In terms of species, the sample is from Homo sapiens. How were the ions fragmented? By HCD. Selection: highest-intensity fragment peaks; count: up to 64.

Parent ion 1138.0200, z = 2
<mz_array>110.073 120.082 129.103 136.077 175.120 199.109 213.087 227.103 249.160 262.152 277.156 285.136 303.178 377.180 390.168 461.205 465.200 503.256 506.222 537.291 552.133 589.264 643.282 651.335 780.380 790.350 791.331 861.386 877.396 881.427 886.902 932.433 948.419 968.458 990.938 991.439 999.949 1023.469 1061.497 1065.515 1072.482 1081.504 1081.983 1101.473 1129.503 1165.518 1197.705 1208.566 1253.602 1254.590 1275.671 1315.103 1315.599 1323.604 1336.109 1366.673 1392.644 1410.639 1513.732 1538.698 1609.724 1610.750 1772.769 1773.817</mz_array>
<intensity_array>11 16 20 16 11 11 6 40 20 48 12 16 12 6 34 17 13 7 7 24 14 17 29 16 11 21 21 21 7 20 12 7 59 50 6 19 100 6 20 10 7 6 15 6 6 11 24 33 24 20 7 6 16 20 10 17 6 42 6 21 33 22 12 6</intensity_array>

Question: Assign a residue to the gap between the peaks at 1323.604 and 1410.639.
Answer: The distance between the peaks is 87.035, which fits the residue mass of serine (S), 87.032.

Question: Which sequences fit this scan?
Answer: LYPEYAQSDFISAFHEDSR
Certainty: 99%

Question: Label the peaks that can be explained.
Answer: 110.07 H immonium, 120.08 F immonium, 136.08 Y immonium, 175.12 y1, 199.11 PE-CO internal, 227.10 PE internal, 249.16 a2, 262.15 y2, 277.16 b2, 285.14 FH internal, 377.18 y3, 390.17 YPE internal, 461.21 PEYA internal, 503.26 b4, 506.22 y4, 589.26 PEYAQ internal, 643.28 y5, 790.35 y6, 861.39 y7, 886.90 y15^2, 948.42 y8, 990.94 y17-H2O^2, 991.44 y17-NH3^2, 999.95 y17^2, 1061.50 y9, 1072.48 y18-H2O^2, 1129.50 prec-NH3^2, 1208.57 y10, 1323.60 y11, 1410.64 y12, 1538.70 y13, 1609.72 y14, 1772.77 y15

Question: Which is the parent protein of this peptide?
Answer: Tetratricopeptide repeat protein 4 (TTC4, O95801), residues 281 to 299.

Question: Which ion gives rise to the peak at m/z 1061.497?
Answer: mz=1061.497; ion=y9; description=the last 9 residues (ISAFHEDSR), charge 1+

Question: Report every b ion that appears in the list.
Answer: b2 and b4.

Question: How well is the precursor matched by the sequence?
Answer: The deviation from the calculated m/z of 1138.0187 is +1.1 ppm.